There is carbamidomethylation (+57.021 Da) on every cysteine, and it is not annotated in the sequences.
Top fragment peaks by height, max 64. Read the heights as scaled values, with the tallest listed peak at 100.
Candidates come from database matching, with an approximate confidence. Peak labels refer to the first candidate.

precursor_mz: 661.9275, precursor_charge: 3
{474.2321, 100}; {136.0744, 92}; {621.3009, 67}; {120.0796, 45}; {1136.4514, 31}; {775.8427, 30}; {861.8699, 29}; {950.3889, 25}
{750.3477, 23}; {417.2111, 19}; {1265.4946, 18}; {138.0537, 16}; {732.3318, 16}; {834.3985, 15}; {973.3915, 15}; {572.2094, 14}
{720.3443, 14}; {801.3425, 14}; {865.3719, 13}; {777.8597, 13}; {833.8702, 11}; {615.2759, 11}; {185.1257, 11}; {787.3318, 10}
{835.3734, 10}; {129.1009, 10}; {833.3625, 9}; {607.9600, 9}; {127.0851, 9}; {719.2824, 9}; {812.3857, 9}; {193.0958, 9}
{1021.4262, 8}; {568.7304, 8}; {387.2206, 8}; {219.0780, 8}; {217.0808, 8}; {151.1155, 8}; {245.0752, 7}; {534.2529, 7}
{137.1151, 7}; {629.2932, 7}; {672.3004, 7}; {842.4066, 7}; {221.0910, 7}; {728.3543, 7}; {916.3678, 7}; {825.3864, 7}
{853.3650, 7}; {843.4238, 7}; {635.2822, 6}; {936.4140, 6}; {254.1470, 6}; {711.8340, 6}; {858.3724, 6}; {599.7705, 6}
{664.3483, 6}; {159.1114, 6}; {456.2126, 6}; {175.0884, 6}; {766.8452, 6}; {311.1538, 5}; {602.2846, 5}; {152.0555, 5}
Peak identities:
y1	185.13
y4	572.21
y5	719.28
b2	221.09
b6	720.34
b7	835.37
b8	950.39
b9	1021.43
b10	1136.45
b10++	568.73
b11	1265.49
y2-H3PO4	254.15
y3-H3PO4	417.21
y4-H3PO4	474.23
y5-H3PO4	621.30
y5-H3PO4++	311.15
y6-H3PO4	750.35
y7-H3PO4	865.37
y8-H3PO4	936.41
y13-H3PO4++	775.84
y14-H3PO4++	833.36
y15-H3PO4++	861.87
a2	193.10
internal DE-CO	217.08
internal DE	245.08
imm F	120.08
imm Y	136.07
y14-H3PO4++ iso1	833.87
Possible peptides:
1. YGDFR[+10.0083]ADDADEFGYS[+79.9663]R[+10.0083] (near certain)
Formula: C70[13C]12H111N14[15N]8O33P
Monoisotopic mass: 1982.7587 Da
Precursor mass error: +1.0 ppm
Explained intensity: 68%
Bond coverage: 9 of 15
Species: Homo sapiens
Neutral mass: 1982.761 Da

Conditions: The sample was obtained from Homo sapiens. Instrument: Orbitrap Fusion.